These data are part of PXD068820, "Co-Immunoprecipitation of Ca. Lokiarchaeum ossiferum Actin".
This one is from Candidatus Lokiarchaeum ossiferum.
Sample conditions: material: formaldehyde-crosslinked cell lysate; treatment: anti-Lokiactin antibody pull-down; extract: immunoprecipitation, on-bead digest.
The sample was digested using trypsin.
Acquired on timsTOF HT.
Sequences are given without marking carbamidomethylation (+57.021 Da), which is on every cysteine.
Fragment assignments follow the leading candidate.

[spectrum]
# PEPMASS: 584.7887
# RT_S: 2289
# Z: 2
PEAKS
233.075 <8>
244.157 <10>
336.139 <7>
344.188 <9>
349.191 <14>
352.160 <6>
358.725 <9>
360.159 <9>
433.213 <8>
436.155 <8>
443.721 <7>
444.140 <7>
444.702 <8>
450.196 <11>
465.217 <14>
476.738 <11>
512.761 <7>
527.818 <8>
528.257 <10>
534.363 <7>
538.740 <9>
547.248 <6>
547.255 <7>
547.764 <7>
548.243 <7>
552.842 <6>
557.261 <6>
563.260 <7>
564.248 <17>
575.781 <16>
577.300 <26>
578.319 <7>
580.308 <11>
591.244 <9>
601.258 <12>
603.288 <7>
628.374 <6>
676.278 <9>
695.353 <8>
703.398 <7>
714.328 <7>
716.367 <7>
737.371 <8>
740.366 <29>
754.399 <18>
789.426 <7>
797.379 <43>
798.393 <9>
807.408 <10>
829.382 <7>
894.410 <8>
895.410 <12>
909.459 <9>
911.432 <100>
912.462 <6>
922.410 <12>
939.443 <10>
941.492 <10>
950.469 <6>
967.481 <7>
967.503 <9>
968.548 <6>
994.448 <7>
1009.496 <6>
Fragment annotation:
ion	m/z
y(8)	911.43
y(6)	740.37
y(5)	577.30
p-18^2	575.78
y(3)	349.19
internal IDM	360.16
y(8)-17	894.41
y(10)-17^2	547.76
y(9)^2	512.76
Candidates, best first: {"GSINGYIDMAK": 0.99}
Mods: none | Monoisotopic mass: 1167.5594 Da | Error: +2.9 ppm | Bonds covered: 5 of 10 | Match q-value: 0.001 | Source protein: PCI domain-containing protein (NEF87_003698, A0ABY6HV68) | Species: Candidatus Lokiarchaeum | Neutral mass: 1167.563 Da | Stretches of unproven order: G1-S2, N4-G5, I7-D8, M9-K11